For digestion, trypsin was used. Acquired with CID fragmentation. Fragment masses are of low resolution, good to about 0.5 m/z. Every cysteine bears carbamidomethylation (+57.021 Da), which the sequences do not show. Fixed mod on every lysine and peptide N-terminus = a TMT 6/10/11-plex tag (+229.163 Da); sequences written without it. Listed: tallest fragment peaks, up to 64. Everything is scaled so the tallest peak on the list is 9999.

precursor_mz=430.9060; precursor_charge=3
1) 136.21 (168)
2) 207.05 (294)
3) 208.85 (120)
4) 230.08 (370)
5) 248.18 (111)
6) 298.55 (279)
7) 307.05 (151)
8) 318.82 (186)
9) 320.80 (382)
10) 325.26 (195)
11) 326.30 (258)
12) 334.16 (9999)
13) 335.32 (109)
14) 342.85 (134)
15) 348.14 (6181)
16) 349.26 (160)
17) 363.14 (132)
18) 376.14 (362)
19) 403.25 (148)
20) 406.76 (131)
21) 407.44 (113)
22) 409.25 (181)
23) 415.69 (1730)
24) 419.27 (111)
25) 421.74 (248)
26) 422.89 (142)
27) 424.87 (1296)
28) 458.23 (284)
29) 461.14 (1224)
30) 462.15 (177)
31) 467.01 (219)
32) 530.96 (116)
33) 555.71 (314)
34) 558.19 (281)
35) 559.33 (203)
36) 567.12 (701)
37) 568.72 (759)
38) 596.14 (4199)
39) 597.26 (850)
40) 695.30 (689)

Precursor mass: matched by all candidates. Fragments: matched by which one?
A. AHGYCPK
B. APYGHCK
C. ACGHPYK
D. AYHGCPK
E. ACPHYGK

(E)
b and y ions matched: 4 for A, 2 for B, 5 for C, 3 for D and 9 for E.

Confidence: 0.85
Annotation: y3(2+) (298.55) | b4(2+) (348.14) | y1 (376.14) | y5(2+) (415.69) | prec-H2O(3+) (424.87) | b6(2+) (458.23) | b2 (461.14) | b2+i (462.15) | b3 (558.19) | y3 (596.14) | y3+i (597.26) | b4 (695.30)